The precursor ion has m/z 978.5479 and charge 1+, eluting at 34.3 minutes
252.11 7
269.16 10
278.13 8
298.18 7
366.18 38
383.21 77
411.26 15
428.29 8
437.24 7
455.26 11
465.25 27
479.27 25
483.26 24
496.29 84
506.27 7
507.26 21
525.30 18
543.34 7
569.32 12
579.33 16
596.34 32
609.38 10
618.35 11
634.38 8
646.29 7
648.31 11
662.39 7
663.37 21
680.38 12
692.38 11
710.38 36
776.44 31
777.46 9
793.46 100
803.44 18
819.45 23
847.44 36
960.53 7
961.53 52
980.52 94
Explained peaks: y2 +HI 269.16; y4 +IN 496.29; y5 +I 609.38; y7 +PS 793.46; b5 483.26; b6 +I 596.34; b7 +N 710.38; b8 +H 847.44; y4-NH3 479.27; y7-NH3 776.44; b5-H2O 465.25; b7-H2O 692.38; a5 455.26; a8 819.45; p-H2O 960.53; int NH 252.11; int PSI 298.18; int PSII 411.26; int PSIIN 525.30
Plausible peptides: {"GQPSIINHI": 0.99}
Chemical formula: C43H71N13O13 | Theoretical neutral mass: 977.5294 Da | Mass error: +11.4 ppm | Matched intensity: 53% | Cleavages seen: 6 of 8 | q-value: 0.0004 | From protein: BTB/POZ domain-containing protein 9 (BTBD9, Q96Q07) | Residues: 327-335 | Order not shown by the fragments: G1-Q2, P3-S4

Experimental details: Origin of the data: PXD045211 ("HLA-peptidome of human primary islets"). Organism(s): Homo sapiens. Conditions of this sample: material: pancreatic islets; clinical group: non-diabetic donor; treatment: none (untreated); extract: HLA class I-bound peptides (W6/32 immunoprecipitation). These peptides were analyzed without prior protease digestion. Spectra from timsTOF SCP.